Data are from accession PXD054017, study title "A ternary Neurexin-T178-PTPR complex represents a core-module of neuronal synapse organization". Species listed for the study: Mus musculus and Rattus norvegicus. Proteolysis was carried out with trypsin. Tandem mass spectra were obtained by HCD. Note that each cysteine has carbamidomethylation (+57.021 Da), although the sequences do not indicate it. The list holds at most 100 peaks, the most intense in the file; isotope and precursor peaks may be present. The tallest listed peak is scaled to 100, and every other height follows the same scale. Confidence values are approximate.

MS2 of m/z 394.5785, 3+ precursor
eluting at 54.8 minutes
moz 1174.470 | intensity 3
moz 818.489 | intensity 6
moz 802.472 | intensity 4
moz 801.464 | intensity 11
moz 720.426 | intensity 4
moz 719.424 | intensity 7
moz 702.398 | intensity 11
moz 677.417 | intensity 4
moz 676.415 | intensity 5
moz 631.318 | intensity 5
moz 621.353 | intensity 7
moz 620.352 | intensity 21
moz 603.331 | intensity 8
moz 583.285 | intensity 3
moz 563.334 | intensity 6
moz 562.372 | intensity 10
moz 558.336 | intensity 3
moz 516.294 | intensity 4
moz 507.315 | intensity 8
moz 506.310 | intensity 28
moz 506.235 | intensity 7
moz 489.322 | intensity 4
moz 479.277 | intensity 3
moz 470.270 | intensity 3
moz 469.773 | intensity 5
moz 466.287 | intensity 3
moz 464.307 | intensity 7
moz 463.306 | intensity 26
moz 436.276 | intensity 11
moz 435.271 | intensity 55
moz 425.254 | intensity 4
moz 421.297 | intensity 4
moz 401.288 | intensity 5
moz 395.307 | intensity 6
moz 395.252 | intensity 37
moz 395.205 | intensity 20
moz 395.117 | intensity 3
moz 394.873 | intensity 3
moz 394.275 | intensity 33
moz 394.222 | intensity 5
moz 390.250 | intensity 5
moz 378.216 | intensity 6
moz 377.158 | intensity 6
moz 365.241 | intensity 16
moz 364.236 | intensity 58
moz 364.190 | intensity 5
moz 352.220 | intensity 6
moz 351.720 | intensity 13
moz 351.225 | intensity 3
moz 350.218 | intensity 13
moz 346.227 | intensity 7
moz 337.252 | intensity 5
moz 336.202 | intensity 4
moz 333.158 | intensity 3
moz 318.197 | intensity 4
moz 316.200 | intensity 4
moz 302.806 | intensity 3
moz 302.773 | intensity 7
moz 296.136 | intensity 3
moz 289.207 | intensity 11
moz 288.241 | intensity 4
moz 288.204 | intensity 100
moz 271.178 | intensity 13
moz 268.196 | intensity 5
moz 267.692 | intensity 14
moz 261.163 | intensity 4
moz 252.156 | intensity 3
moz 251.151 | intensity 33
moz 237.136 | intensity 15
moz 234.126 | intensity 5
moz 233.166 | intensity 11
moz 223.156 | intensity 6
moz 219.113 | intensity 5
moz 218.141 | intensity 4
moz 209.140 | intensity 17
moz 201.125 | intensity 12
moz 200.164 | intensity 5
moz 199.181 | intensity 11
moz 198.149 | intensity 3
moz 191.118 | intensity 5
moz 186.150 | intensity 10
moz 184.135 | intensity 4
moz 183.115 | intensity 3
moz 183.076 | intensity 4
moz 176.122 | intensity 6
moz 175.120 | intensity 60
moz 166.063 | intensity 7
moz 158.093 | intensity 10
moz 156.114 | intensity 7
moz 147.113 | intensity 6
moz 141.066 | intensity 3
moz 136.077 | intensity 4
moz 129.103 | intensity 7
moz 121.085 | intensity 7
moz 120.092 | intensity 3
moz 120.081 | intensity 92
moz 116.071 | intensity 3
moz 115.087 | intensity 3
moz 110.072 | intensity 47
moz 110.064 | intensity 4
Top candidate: LLHVVNAFLR
Estimated probability: 95%
Alternative assignments: LHLVVNAFLR, 5%
Mods: none
Chemical formula: C56H92N16O12
Monoisotopic mass: 1180.7081 Da
Intensity explained: 70%
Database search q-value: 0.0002
Measured neutral mass: 1180.714 Da
Assigned peaks under the best match:
288.204,y(2)
120.081,F immonium
175.120,y(1)
364.236,b(3)
435.271,y(3)
110.072,H immonium
251.151,internal-LH
506.310,y(4)
463.306,b(4)
620.352,y(5)
209.140,internal-HV-28
365.241,b(3) iso1
237.136,internal-HV
271.178,y(2)-17
350.218,internal-LHV
233.166,internal-FL-28
436.276,y(3) iso1
702.398,y(6)-17
801.464,y(7)-17
199.181,a(2)
289.207,y(2) iso1
158.093,y(1)-17
562.372,b(5)
507.315,y(4) iso1
603.331,y(5)-17
121.085,F immonium iso1
346.227,b(3)-18
719.424,y(6)
621.353,y(5) iso1
464.307,b(4) iso1
223.156,internal-LH-28
818.489,y(7)
176.122,y(1) iso1
191.118,internal-AF-28
676.415,b(6)
469.773,y(8)-17(2+)
219.113,internal-AF
336.202,internal-HVV
218.141,y(3)(2+)
802.472,y(7)-17 iso1
720.426,y(6) iso1
261.163,internal-FL
677.417,b(6) iso1
252.156,internal-LH iso1
333.158,internal-NAF
351.225,internal-LHV iso1